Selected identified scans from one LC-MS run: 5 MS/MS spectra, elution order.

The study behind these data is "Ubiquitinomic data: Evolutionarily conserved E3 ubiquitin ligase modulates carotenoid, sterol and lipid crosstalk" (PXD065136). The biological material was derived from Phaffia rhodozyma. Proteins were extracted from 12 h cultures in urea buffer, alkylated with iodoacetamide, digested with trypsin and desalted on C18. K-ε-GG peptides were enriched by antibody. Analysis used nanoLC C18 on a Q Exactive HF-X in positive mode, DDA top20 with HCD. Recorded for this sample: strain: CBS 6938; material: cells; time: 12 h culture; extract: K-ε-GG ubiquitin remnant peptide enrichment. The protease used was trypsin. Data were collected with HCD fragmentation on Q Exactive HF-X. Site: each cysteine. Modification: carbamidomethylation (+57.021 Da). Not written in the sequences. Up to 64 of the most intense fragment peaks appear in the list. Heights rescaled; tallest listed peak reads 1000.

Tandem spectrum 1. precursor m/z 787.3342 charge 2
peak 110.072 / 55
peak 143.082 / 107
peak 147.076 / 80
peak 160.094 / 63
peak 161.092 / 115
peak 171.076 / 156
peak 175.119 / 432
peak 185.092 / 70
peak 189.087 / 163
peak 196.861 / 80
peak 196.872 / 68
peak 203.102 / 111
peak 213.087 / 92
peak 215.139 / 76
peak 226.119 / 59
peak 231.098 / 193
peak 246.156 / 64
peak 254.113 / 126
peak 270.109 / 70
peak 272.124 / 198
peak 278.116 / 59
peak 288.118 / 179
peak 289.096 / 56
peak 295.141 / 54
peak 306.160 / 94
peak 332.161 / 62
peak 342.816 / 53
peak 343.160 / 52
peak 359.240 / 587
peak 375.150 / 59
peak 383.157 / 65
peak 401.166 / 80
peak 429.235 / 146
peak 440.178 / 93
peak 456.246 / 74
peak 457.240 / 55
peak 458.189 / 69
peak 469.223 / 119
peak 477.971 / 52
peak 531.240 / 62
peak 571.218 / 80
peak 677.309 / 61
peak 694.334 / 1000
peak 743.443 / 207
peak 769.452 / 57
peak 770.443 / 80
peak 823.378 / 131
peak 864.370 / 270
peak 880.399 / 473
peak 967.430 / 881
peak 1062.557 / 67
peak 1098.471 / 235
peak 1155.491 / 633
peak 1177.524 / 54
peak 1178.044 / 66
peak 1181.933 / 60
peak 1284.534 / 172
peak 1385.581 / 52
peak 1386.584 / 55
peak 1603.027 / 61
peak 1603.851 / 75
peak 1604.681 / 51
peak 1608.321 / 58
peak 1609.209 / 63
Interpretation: TSTEGMSGEPQYMR
Assignment confidence: 99%
Modified residues: none
Error: -0.6 ppm
Labelled peaks:
peak 110.072 / 55 unknown
peak 143.082 / 107 unknown
peak 147.076 / 80 unknown
peak 160.094 / 63 unknown
peak 161.092 / 115 a2
peak 171.076 / 156 b2-18
peak 175.119 / 432 y1
peak 185.092 / 70 unknown
peak 189.087 / 163 b2
peak 196.861 / 80 unknown
peak 196.872 / 68 unknown
peak 203.102 / 111 internal TE-28
peak 213.087 / 92 internal TE-18
peak 215.139 / 76 unknown
peak 226.119 / 59 internal PQ
peak 231.098 / 193 internal TE
peak 246.156 / 64 unknown
peak 254.113 / 126 unknown
peak 270.109 / 70 internal TEG-18
peak 272.124 / 198 b3-18
peak 278.116 / 59 unknown
peak 288.118 / 179 internal TEG
peak 289.096 / 56 unknown
peak 295.141 / 54 unknown
peak 306.160 / 94 y2
peak 332.161 / 62 unknown
peak 342.816 / 53 unknown
peak 343.160 / 52 unknown
peak 359.240 / 587 unknown
peak 375.150 / 59 internal STEG
peak 383.157 / 65 unknown
peak 401.166 / 80 b4-18
peak 429.235 / 146 unknown
peak 440.178 / 93 unknown
peak 456.246 / 74 unknown
peak 457.240 / 55 unknown
peak 458.189 / 69 b5-18
peak 469.223 / 119 y3
peak 477.971 / 52 unknown
peak 531.240 / 62 unknown
peak 571.218 / 80 unknown
peak 677.309 / 61 y5-17
peak 694.334 / 1000 y5
peak 743.443 / 207 unknown
peak 769.452 / 57 unknown
peak 770.443 / 80 unknown
peak 823.378 / 131 y6
peak 864.370 / 270 unknown
peak 880.399 / 473 y7
peak 967.430 / 881 y8
peak 1062.557 / 67 unknown
peak 1098.471 / 235 y9
peak 1155.491 / 633 y10
peak 1177.524 / 54 unknown
peak 1178.044 / 66 unknown
peak 1181.933 / 60 unknown
peak 1284.534 / 172 y11
peak 1385.581 / 52 y12
peak 1386.584 / 55 y12 iso1
peak 1603.027 / 61 unknown
peak 1603.851 / 75 unknown
peak 1604.681 / 51 unknown
peak 1608.321 / 58 unknown
peak 1609.209 / 63 unknown

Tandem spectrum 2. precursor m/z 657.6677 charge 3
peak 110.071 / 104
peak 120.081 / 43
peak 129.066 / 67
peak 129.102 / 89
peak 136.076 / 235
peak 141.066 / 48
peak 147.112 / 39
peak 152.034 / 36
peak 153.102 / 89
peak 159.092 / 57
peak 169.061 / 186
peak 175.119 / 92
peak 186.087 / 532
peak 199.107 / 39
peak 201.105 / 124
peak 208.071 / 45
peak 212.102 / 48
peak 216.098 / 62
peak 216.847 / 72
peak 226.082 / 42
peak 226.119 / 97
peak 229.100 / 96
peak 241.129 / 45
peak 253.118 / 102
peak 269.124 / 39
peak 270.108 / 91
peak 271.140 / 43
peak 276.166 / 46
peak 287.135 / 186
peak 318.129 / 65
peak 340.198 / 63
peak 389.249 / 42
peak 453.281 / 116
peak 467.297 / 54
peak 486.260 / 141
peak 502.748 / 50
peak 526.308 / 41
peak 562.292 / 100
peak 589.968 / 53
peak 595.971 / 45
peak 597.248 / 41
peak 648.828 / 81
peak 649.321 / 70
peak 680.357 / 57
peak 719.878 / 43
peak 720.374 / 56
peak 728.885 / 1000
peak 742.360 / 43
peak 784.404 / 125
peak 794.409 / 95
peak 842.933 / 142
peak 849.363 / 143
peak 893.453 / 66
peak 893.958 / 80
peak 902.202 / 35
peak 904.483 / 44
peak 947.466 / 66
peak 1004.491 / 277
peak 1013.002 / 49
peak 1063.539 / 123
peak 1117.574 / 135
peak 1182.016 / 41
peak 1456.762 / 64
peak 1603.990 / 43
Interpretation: GQTPMPK[GG]IGYGSNHLTR
Assignment confidence: 99%
Modified residues: a diglycine remnant of ubiquitin on K7
Error: +1.0 ppm
Labelled peaks:
peak 110.071 / 104 Imm-H
peak 120.081 / 43 unknown
peak 129.066 / 67 unknown
peak 129.102 / 89 unknown
peak 136.076 / 235 Imm-Y
peak 141.066 / 48 unknown
peak 147.112 / 39 unknown
peak 152.034 / 36 unknown
peak 153.102 / 89 unknown
peak 159.092 / 57 unknown
peak 169.061 / 186 b2-17
peak 175.119 / 92 y1
peak 186.087 / 532 b2
peak 199.107 / 39 internal TP
peak 201.105 / 124 internal PM-28
peak 208.071 / 45 unknown
peak 212.102 / 48 unknown
peak 216.098 / 62 unknown
peak 216.847 / 72 unknown
peak 226.082 / 42 unknown
peak 226.119 / 97 unknown
peak 229.100 / 96 internal PM
peak 241.129 / 45 unknown
peak 253.118 / 102 unknown
peak 269.124 / 39 b3-18
peak 270.108 / 91 b3-17
peak 271.140 / 43 unknown
peak 276.166 / 46 y2
peak 287.135 / 186 b3
peak 318.129 / 65 unknown
peak 340.198 / 63 internal PK[GG]
peak 389.249 / 42 y3
peak 453.281 / 116 internal PK[GG]I
peak 467.297 / 54 unknown
peak 486.260 / 141 unknown
peak 502.748 / 50 y9(2+)
peak 526.308 / 41 y4
peak 562.292 / 100 y14(3+)
peak 589.968 / 53 unknown
peak 595.971 / 45 y15(3+)
peak 597.248 / 41 unknown
peak 648.828 / 81 unknown
peak 649.321 / 70 unknown
peak 680.357 / 57 y11(2+)
peak 719.878 / 43 y12-18(2+)
peak 720.374 / 56 y12-17(2+)
peak 728.885 / 1000 y12(2+)
peak 742.360 / 43 unknown
peak 784.404 / 125 y7
peak 794.409 / 95 y13(2+)
peak 842.933 / 142 y14(2+)
peak 849.363 / 143 unknown
peak 893.453 / 66 y15(2+)
peak 893.958 / 80 y15(2+) iso1
peak 902.202 / 35 unknown
peak 904.483 / 44 unknown
peak 947.466 / 66 y8
peak 1004.491 / 277 y9
peak 1013.002 / 49 unknown
peak 1063.539 / 123 unknown
peak 1117.574 / 135 y10
peak 1182.016 / 41 unknown
peak 1456.762 / 64 y12
peak 1603.990 / 43 unknown

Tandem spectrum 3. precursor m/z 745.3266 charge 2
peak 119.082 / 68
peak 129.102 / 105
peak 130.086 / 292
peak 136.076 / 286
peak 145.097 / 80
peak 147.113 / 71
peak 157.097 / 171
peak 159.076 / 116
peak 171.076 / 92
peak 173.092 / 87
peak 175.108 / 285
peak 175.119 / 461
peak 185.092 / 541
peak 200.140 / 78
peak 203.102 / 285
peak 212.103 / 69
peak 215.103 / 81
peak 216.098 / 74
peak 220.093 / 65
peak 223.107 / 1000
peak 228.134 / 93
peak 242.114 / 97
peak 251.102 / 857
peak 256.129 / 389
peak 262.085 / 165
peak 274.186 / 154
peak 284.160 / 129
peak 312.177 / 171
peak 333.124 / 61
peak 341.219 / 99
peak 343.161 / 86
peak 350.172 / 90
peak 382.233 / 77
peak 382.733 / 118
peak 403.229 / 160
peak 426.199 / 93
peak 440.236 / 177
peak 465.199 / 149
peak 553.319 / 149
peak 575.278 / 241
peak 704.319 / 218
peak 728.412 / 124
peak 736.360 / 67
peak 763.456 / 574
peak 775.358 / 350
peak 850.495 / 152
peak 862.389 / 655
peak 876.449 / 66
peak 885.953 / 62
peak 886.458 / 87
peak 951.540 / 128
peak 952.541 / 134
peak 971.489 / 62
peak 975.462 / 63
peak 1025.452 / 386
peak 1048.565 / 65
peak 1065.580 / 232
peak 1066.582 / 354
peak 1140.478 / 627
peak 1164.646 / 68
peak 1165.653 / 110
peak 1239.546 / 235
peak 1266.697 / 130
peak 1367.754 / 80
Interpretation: SYVDYSAEGDEVR
Assignment confidence: 99%
Modified residues: none
Error: +1.2 ppm
Labelled peaks:
peak 119.082 / 68 unknown
peak 129.102 / 105 unknown
peak 130.086 / 292 unknown
peak 136.076 / 286 Imm-Y
peak 145.097 / 80 unknown
peak 147.113 / 71 unknown
peak 157.097 / 171 unknown
peak 159.076 / 116 internal SA
peak 171.076 / 92 unknown
peak 173.092 / 87 unknown
peak 175.108 / 285 unknown
peak 175.119 / 461 y1
peak 185.092 / 541 unknown
peak 200.140 / 78 unknown
peak 203.102 / 285 unknown
peak 212.103 / 69 unknown
peak 215.103 / 81 internal VD
peak 216.098 / 74 unknown
peak 220.093 / 65 unknown
peak 223.107 / 1000 a2
peak 228.134 / 93 unknown
peak 242.114 / 97 unknown
peak 251.102 / 857 b2
peak 256.129 / 389 unknown
peak 262.085 / 165 unknown
peak 274.186 / 154 y2
peak 284.160 / 129 unknown
peak 312.177 / 171 unknown
peak 333.124 / 61 unknown
peak 341.219 / 99 unknown
peak 343.161 / 86 unknown
peak 350.172 / 90 b3
peak 382.233 / 77 unknown
peak 382.733 / 118 unknown
peak 403.229 / 160 y3
peak 426.199 / 93 unknown
peak 440.236 / 177 unknown
peak 465.199 / 149 b4
peak 553.319 / 149 unknown
peak 575.278 / 241 y5
peak 704.319 / 218 y6
peak 728.412 / 124 unknown
peak 736.360 / 67 unknown
peak 763.456 / 574 unknown
peak 775.358 / 350 y7
peak 850.495 / 152 unknown
peak 862.389 / 655 y8
peak 876.449 / 66 unknown
peak 885.953 / 62 unknown
peak 886.458 / 87 unknown
peak 951.540 / 128 unknown
peak 952.541 / 134 unknown
peak 971.489 / 62 unknown
peak 975.462 / 63 unknown
peak 1025.452 / 386 y9
peak 1048.565 / 65 unknown
peak 1065.580 / 232 unknown
peak 1066.582 / 354 unknown
peak 1140.478 / 627 y10
peak 1164.646 / 68 unknown
peak 1165.653 / 110 unknown
peak 1239.546 / 235 y11
peak 1266.697 / 130 unknown
peak 1367.754 / 80 unknown
Likely co-fragmented peptide: TTASTAGM[Oxidation]QTTVNTSPLLQHR, charge 3, m/z 744.37; its peaks: b2 203.102, y2 312.177, y3 440.236, y4 553.319, y6 763.456, y8 951.540, y9 1065.580, y10 1164.646

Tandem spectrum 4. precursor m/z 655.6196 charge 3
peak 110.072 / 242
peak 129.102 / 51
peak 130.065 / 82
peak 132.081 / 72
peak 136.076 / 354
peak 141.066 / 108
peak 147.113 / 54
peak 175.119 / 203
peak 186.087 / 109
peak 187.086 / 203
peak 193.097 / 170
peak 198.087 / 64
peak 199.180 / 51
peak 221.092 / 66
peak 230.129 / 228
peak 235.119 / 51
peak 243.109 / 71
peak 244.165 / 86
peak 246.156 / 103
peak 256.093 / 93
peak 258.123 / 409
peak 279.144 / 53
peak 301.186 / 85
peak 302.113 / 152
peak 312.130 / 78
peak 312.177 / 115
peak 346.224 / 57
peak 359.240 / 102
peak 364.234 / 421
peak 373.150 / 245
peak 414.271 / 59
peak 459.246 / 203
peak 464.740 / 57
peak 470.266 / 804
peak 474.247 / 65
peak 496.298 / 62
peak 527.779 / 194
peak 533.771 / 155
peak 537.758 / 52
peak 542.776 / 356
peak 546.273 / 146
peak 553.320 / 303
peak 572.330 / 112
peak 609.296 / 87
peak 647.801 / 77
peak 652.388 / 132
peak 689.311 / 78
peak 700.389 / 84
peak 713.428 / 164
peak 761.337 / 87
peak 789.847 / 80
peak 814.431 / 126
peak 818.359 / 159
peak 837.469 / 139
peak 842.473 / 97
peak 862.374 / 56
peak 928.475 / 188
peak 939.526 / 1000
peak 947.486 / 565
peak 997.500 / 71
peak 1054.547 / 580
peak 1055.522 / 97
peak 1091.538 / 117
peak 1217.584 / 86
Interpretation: GGAGSGGGSCYGCGQVGHLAR
Assignment confidence: 99%
Modified residues: only the fixed ones
Error: -0.4 ppm
Labelled peaks:
peak 110.072 / 242 Imm-H
peak 129.102 / 51 unknown
peak 130.065 / 82 unknown
peak 132.081 / 72 unknown
peak 136.076 / 354 Imm-Y
peak 141.066 / 108 unknown
peak 147.113 / 54 unknown
peak 175.119 / 203 y1
peak 186.087 / 109 b3
peak 187.086 / 203 unknown
peak 193.097 / 170 unknown
peak 198.087 / 64 unknown
peak 199.180 / 51 unknown
peak 221.092 / 66 unknown
peak 230.129 / 228 unknown
peak 235.119 / 51 unknown
peak 243.109 / 71 b4
peak 244.165 / 86 unknown
peak 246.156 / 103 y2
peak 256.093 / 93 unknown
peak 258.123 / 409 unknown
peak 279.144 / 53 unknown
peak 301.186 / 85 unknown
peak 302.113 / 152 unknown
peak 312.130 / 78 b5-18
peak 312.177 / 115 unknown
peak 346.224 / 57 unknown
peak 359.240 / 102 y3
peak 364.234 / 421 unknown
peak 373.150 / 245 unknown
peak 414.271 / 59 unknown
peak 459.246 / 203 unknown
peak 464.740 / 57 unknown
peak 470.266 / 804 unknown
peak 474.247 / 65 unknown
peak 496.298 / 62 y4
peak 527.779 / 194 unknown
peak 533.771 / 155 unknown
peak 537.758 / 52 unknown
peak 542.776 / 356 unknown
peak 546.273 / 146 unknown
peak 553.320 / 303 y5
peak 572.330 / 112 unknown
peak 609.296 / 87 y11(2+)
peak 647.801 / 77 unknown
peak 652.388 / 132 y6
peak 689.311 / 78 y12(2+)
peak 700.389 / 84 unknown
peak 713.428 / 164 unknown
peak 761.337 / 87 y14(2+)
peak 789.847 / 80 y15(2+)
peak 814.431 / 126 unknown
peak 818.359 / 159 y16(2+)
peak 837.469 / 139 y8
peak 842.473 / 97 unknown
peak 862.374 / 56 unknown
peak 928.475 / 188 unknown
peak 939.526 / 1000 unknown
peak 947.486 / 565 unknown
peak 997.500 / 71 y9
peak 1054.547 / 580 unknown
peak 1055.522 / 97 unknown
peak 1091.538 / 117 unknown
peak 1217.584 / 86 y11

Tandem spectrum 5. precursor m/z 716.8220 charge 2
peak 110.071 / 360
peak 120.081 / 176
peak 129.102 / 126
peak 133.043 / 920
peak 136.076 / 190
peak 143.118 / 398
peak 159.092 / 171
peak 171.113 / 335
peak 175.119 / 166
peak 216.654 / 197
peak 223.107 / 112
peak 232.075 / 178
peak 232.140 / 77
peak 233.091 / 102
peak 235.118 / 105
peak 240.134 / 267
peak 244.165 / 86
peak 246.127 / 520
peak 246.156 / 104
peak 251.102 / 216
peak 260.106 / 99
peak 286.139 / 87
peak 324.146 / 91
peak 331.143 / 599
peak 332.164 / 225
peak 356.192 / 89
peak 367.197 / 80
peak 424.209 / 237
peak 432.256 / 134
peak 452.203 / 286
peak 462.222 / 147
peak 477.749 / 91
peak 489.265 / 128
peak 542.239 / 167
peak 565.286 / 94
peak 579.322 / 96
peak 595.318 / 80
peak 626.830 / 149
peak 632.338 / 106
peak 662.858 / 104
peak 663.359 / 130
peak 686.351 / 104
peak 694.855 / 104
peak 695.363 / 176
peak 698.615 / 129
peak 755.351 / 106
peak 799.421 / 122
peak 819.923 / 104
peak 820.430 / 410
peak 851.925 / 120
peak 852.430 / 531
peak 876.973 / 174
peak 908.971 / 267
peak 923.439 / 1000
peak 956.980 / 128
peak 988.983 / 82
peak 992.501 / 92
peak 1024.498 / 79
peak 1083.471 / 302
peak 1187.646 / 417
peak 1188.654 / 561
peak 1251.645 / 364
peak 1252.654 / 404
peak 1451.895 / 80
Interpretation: YSVCPACYLSGR
Assignment confidence: 99%
Modified residues: only the fixed ones
Error: +1.4 ppm
Labelled peaks:
peak 110.071 / 360 unknown
peak 120.081 / 176 unknown
peak 129.102 / 126 unknown
peak 133.043 / 920 Imm-C(cam)
peak 136.076 / 190 Imm-Y
peak 143.118 / 398 unknown
peak 159.092 / 171 unknown
peak 171.113 / 335 unknown
peak 175.119 / 166 y1
peak 216.654 / 197 unknown
peak 223.107 / 112 a2
peak 232.075 / 178 unknown
peak 232.140 / 77 y2
peak 233.091 / 102 b2-18
peak 235.118 / 105 unknown
peak 240.134 / 267 unknown
peak 244.165 / 86 unknown
peak 246.127 / 520 unknown
peak 246.156 / 104 unknown
peak 251.102 / 216 b2
peak 260.106 / 99 unknown
peak 286.139 / 87 unknown
peak 324.146 / 91 unknown
peak 331.143 / 599 unknown
peak 332.164 / 225 b3-18
peak 356.192 / 89 unknown
peak 367.197 / 80 unknown
peak 424.209 / 237 unknown
peak 432.256 / 134 y4
peak 452.203 / 286 unknown
peak 462.222 / 147 y8(2+)
peak 477.749 / 91 unknown
peak 489.265 / 128 unknown
peak 542.239 / 167 y9(2+)
peak 565.286 / 94 unknown
peak 579.322 / 96 unknown
peak 595.318 / 80 y5
peak 626.830 / 149 unknown
peak 632.338 / 106 unknown
peak 662.858 / 104 unknown
peak 663.359 / 130 unknown
peak 686.351 / 104 unknown
peak 694.855 / 104 unknown
peak 695.363 / 176 unknown
peak 698.615 / 129 unknown
peak 755.351 / 106 y6
peak 799.421 / 122 unknown
peak 819.923 / 104 unknown
peak 820.430 / 410 unknown
peak 851.925 / 120 unknown
peak 852.430 / 531 unknown
peak 876.973 / 174 unknown
peak 908.971 / 267 unknown
peak 923.439 / 1000 y8
peak 956.980 / 128 unknown
peak 988.983 / 82 unknown
peak 992.501 / 92 unknown
peak 1024.498 / 79 unknown
peak 1083.471 / 302 y9
peak 1187.646 / 417 unknown
peak 1188.654 / 561 unknown
peak 1251.645 / 364 unknown
peak 1252.654 / 404 unknown
peak 1451.895 / 80 unknown